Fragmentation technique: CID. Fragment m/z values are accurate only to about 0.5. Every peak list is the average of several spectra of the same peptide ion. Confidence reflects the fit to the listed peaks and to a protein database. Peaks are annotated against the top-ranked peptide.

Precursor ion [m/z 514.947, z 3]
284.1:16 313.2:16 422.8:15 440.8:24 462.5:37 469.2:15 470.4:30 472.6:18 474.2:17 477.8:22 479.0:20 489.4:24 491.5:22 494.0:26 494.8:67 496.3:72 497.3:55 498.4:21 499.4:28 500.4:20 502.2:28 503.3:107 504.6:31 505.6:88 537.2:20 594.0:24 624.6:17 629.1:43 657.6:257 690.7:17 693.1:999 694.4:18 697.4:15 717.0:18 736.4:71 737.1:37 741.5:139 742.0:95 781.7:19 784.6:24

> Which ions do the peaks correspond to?
470.4 (y4) | 629.1 (y11++) | 657.6 (y12++) | 693.1 (y13++) | 736.4 (y14++)

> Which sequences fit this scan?
ASAGALEVFNISHVK (confidence 0.99)

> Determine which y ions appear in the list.
y4, y11, y12, y13 and y14.